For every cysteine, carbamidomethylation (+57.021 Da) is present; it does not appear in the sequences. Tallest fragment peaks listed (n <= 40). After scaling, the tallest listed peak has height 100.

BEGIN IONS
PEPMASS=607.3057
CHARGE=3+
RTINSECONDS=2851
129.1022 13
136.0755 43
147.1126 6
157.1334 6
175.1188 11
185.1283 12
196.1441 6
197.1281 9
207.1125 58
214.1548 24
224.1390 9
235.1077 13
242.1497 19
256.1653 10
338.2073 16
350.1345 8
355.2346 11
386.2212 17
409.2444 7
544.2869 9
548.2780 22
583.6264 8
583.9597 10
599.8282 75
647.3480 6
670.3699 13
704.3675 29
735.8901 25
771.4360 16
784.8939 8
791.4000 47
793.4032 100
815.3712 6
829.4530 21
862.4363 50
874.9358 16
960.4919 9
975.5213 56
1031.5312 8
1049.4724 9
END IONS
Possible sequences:
- AYDMSRPVEPEKLER (prob. 0.90)
Mods: none
Elemental formula: C78H126N22O26S
Cleavages seen: 6 of 14
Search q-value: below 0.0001
Order not fixed by the main ion series: S5-E9, P10-E14
Matched peaks: Imm-Y 136.0755, y1 175.1188, a2 207.1125, b2 235.1077, b3 350.1345, y6 2+ 386.2212, y14 3+ 583.6264, y14 3+ isotope 583.9597, y11 2+ 670.3699, y12 2+ 735.8901, y6 771.4360, y13-NH3 2+ 784.8939, y13 2+ 793.4032, y14 2+ 874.9358, b9 1049.4724

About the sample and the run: Digestion enzyme: trypsin. MS instrument: Orbitrap Exploris 480 | fragmentation: HCD.